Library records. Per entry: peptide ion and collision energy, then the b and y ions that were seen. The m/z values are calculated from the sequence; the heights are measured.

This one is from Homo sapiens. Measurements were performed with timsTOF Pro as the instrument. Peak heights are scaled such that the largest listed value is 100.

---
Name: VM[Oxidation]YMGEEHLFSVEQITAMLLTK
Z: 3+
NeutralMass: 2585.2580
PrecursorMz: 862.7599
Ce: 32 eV
masses: [1170.584,1147.639,1113.518,1089.053,1018.597,993.380,991.455,905.413,890.538,865.979,848.871,784.842,777.454,676.406,670.786,667.373,627.270,605.369,541.215,509.802,474.329,361.245,248.160]
heights: [46.07,28.49,73.93,24.85,12.73,36.96,76.37,67.87,22.42,37.57,100.00,78.17,61.82,39.99,75.78,50.93,64.84,39.40,28.49,90.28,49.10,13.94,48.49]
ann: ["y20++","y10+","b19++","y19++","y9+","b8+","b17++","b15++","y8+","y15++","b14++","b13++","y7+","y6+","b11++","y12++","b10++","y5+","b4+","y9++","y4+","y3+","y2+"]

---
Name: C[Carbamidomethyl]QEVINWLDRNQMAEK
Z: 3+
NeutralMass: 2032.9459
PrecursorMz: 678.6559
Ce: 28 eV
masses: [1404.669,1104.547,991.463,937.465,879.906,876.436,873.436,759.380,744.334,702.838,645.817,630.292,552.777,517.208,496.235,438.721,347.193]
heights: [15.53,26.70,29.19,54.02,58.38,79.50,57.15,100.00,71.45,66.48,71.45,47.82,62.74,49.08,73.30,46.59,50.92]
ann: ["y11+","y9+","y8+","y15++","b14++","y7+","y14++","y12++","b6+","y11++","y10++","b5+","y9++","b4+","y8++","y7++","y3+"]

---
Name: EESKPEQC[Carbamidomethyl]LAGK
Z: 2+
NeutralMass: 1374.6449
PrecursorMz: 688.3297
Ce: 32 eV
masses: [1172.525,902.440,676.345,548.286,388.255,204.134]
heights: [42.58,37.13,30.69,33.67,31.69,100.00]
ann: ["b10+","y8+","y6+","y5+","y4+","y2+"]

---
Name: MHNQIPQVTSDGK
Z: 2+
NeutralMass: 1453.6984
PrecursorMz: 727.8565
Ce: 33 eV
masses: [1186.606,1072.563,948.472,831.421,721.345,624.292,606.309,511.208,507.241,383.150,319.161,269.107]
heights: [25.29,54.10,24.71,55.86,44.12,31.18,34.72,15.30,87.65,42.36,58.25,100.00]
ann: ["y11+","y10+","b8+","y8+","b6+","b5+","y6+","b4+","y5+","b3+","y3+","b2+"]

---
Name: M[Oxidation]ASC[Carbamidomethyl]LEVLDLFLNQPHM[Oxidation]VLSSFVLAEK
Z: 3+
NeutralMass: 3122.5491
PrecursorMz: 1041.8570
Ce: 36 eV
masses: [1208.651,1148.533,1102.575,920.422,914.985,858.443,807.338,801.421,737.392,708.269,579.227,466.142]
heights: [95.95,43.09,74.80,39.84,69.09,67.48,82.91,75.59,100.00,63.43,87.01,57.71]
ann: ["y21++","b10+","y19++","b8+","y16++","y15++","b7+","y14++","y13++","b6+","b5+","b4+"]

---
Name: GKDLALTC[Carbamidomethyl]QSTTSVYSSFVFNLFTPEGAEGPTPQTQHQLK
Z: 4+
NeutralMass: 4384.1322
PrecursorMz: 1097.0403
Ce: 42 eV
masses: [1097.050,1097.030,1040.029,682.352,682.330]
heights: [27.17,61.96,72.80,89.11,100.00]
ann: ["y20++","b20++","y19++","y12++","b13++"]

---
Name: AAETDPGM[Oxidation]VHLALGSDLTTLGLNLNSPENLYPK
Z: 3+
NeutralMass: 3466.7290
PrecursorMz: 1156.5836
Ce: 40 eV
masses: [1288.653,1204.112,1174.610,1165.616,1147.570,1061.526,1034.007,1005.496,948.954,947.483,860.451,847.906,836.949,644.830,634.356,488.199,407.229,244.166]
heights: [42.50,60.64,39.99,51.86,42.50,23.75,81.88,75.63,53.12,35.01,55.62,62.50,66.89,54.98,39.99,100.00,69.38,68.75]
ann: ["y11+","b24++","y10+","y22++","b23++","y9+","b21++","b20++","b19++","y8+","y7+","b17++","y15++","y11++","y5+","b5+","y3+","y2+"]

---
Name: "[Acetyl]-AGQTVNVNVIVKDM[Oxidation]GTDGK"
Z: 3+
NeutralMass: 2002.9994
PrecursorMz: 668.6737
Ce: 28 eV
masses: [1038.558,945.983,929.454,917.472,843.430,802.919,753.385,624.266,613.294,499.251,420.209,400.183]
heights: [21.58,53.66,41.06,39.99,53.17,38.43,100.00,39.48,35.25,47.90,60.55,62.65]
ann: ["b10+","y18++","b18++","y17++","b16++","y15++","y14++","y6+","b6+","b5+","y4+","b4+"]

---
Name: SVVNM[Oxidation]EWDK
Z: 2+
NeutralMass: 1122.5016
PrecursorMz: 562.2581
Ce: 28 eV
masses: [937.408,838.340,724.297,676.297,577.262,448.219,286.176,262.140]
heights: [100.00,56.35,45.90,21.81,32.74,73.19,55.91,52.73]
ann: ["y7+","y6+","y5+","b6+","y4+","y3+","b3+","y2+"]

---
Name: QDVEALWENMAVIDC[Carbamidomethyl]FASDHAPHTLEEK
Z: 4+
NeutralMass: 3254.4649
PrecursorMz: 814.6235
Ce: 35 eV
masses: [1481.702,1386.636,1369.602,1334.634,1287.567,1263.596,1216.530,1207.541,1143.020,1085.998,1085.490,1061.537,1020.478,984.960,971.447,935.425,924.479,878.883,853.441,842.404,821.370,741.355,667.820,656.325,632.302,619.330,543.241,531.272,518.282,472.204,405.198,343.161,276.155,244.093]
heights: [6.75,11.58,16.72,23.16,20.58,23.47,24.44,22.19,24.12,30.22,16.72,14.47,44.38,67.82,12.87,53.37,42.11,22.83,19.29,38.57,34.72,45.02,18.97,99.37,20.25,29.91,100.00,46.95,58.84,27.98,36.33,34.08,27.98,30.86]
ann: ["y13+","b12+","b24++","y12+","b11+","y11+","b10+","y21++","y20++","y19++","b9+","y9+","y18++","y17++","b8+","y16++","y8+","y15++","y7+","b7+","y14++","y13++","y12++","b6+","y11++","y5+","b5+","y9++","y4+","b4+","y3+","b3+","y2+","b2+"]

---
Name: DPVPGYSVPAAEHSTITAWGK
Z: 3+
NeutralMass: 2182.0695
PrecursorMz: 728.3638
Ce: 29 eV
masses: [1368.691,1129.564,1000.521,990.479,986.002,936.468,887.942,863.462,811.396,777.899,734.383,716.325,704.331,684.849,675.382,629.293,600.804,562.298,500.764,409.208,390.214,312.155]
heights: [7.59,6.60,6.93,18.15,31.35,55.47,26.39,33.33,27.05,47.19,29.71,10.89,46.53,81.49,32.35,20.13,34.99,23.77,32.01,47.19,26.39,100.00]
ann: ["y13+","y10+","y9+","b19++","y19++","y18++","y17++","y8+","b16++","y15++","y14++","b7+","b14++","y13++","y6+","b6+","y11++","y5+","y9++","b4+","y3+","b3+"]

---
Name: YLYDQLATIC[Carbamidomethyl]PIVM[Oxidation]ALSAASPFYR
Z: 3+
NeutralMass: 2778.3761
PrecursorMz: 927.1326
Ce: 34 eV
masses: [1082.563,1011.526,867.425,796.388,740.373,669.336,582.303]
heights: [46.09,100.00,25.22,95.65,48.71,83.50,64.36]
ann: ["y10+","y9+","b7+","b6+","y6+","y5+","y4+"]

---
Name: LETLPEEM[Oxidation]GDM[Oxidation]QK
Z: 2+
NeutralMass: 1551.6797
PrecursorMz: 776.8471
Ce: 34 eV
masses: [1096.429,870.333,741.291,457.266,344.182]
heights: [20.72,69.38,41.43,67.58,100.00]
ann: ["y9+","y7+","y6+","b4+","b3+"]